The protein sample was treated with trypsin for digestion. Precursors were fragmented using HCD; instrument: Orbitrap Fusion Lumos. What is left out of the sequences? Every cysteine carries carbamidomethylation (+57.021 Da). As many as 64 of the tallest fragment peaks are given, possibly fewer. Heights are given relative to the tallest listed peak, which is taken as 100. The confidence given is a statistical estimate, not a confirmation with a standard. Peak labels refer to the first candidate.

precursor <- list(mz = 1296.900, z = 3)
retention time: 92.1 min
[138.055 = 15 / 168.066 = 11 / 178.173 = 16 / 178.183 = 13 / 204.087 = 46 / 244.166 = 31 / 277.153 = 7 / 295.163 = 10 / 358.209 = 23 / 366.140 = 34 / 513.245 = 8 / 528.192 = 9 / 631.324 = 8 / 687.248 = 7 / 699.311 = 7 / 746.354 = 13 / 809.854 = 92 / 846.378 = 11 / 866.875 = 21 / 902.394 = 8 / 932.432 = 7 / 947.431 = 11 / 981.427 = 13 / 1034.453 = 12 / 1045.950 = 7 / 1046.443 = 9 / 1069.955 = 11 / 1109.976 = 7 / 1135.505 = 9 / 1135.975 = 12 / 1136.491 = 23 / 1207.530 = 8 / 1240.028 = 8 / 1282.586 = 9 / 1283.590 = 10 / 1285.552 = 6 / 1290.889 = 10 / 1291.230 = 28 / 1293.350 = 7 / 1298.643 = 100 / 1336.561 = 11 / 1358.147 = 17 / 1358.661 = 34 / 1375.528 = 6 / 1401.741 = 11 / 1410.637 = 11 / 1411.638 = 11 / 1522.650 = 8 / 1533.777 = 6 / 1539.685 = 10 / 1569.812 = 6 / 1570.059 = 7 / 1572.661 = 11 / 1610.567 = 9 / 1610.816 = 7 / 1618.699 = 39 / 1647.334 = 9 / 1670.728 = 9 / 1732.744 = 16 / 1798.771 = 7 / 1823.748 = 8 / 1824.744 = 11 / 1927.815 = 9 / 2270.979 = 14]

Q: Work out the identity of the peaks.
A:
y2: 244.166
y3: 358.209
y5: 631.324
y6: 746.354
y7: 932.432
y9: 1207.530
y10: 1336.561
y13: 1618.699
y13 2+: 809.854
y14: 1732.744
y14 2+: 866.875
y15 2+: 902.394
y17 2+: 981.427
y18 2+: 1045.950
y19 2+: 1109.976
y21 2+: 1240.028
b4: 513.245
b6: 699.311
b7: 846.378
b8: 947.431
b9: 1034.453
b10: 1135.505
b11: 1282.586
b12: 1410.637
b13: 1539.685
b14: 1670.728
b15: 1798.771
b16: 1927.815
b20: 2270.979
b20 2+: 1135.975
b13-NH3: 1522.650
b19-H2O 2+: 1069.955
prec-H2O 3+: 1290.889
prec-NH3 3+: 1291.230
y18 2+ isotope: 1046.443
b11 isotope: 1283.590
b12 isotope: 1411.638

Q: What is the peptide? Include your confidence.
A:
  HDFIGEFTSTFQEMQEGTANPGQEM(ox)QWDCINPK - 99%

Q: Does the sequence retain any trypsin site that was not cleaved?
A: There are none.

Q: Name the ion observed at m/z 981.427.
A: The peak at m/z 981.427 is the ion y17 2+, which here means the last 17 residues (GTANPGQEMQWDCINPK), charge 2+.

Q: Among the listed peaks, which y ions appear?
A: y2, y3, y5, y6, y7, y9, y10, y13, y14, y15, y17, y18, y19 and y21.

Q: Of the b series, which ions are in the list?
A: b4, b6, b7, b8, b9, b10, b11, b12, b13, b14, b15, b16 and b20.